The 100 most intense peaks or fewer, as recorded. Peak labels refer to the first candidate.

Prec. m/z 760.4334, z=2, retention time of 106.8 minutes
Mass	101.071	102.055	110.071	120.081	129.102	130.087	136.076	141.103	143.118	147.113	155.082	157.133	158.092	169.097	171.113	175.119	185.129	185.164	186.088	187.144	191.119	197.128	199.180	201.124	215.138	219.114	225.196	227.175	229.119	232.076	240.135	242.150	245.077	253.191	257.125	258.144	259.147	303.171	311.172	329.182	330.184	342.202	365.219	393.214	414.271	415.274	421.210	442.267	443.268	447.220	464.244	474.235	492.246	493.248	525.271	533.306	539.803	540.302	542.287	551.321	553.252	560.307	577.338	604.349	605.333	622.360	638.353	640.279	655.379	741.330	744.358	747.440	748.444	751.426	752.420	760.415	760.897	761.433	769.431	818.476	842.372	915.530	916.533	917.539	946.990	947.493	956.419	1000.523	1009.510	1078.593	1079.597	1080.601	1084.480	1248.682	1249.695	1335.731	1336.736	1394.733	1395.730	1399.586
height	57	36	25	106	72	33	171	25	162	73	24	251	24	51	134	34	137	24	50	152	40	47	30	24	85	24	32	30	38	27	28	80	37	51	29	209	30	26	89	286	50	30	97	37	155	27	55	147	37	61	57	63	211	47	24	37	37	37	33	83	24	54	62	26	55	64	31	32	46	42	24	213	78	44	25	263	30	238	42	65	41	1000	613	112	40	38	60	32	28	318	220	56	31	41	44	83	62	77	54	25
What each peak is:
147.113	y1
365.219	y3
551.321	y5
747.440	y7
818.476	y8
915.530	y9
1078.593	y10
539.803	y10²⁺
1335.731	y13
185.129	b2
329.182	b4
442.267	b5
605.333	b6
129.102	y1-H2O
130.087	y1-NH3
533.306	y5-H2O
311.172	b4-H2O
157.133	a2
414.271	a5
577.338	a6
751.426	parent-H2O²⁺
141.103	internal-PA-CO
143.118	internal-GL-CO
169.097	internal-PA
171.113	internal-GL
191.119	internal-AF-CO
197.128	internal-PV
201.124	internal-IS
219.114	internal-AF
240.135	internal-ISG-H2O
258.144	internal-ISG
421.210	internal-SGLY
120.081	Imm-F
136.076	Imm-Y
259.147	internal-ISG isotope
330.184	b4 isotope
415.274	a5 isotope
443.268	b5 isotope
540.302	y10²⁺ isotope
748.444	y7 isotope
916.533	y9 isotope
917.539	y9 2nd isotope
1079.597	y10 isotope
1080.601	y10 2nd isotope
1336.736	y13 isotope
Candidate peptides: {"AISGLYPAPVSVAFK": "confident, 99%"}
PTMs: none | Calculated monoisotopic mass: 1518.8446 Da | Precursor error: +5.0 ppm | Backbone bonds with an ion: 9 of 14 | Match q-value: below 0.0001 | Neutral mass: 1518.852 Da | Order not shown by the fragments: A1-I2, S3-G4, P9-V10, S11-V12, A13-F14

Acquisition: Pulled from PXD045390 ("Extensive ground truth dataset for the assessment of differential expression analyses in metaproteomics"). Proteins were proteolysed with trypsin. The instrument was Orbitrap Exploris 480, and the fragmentation method was HCD.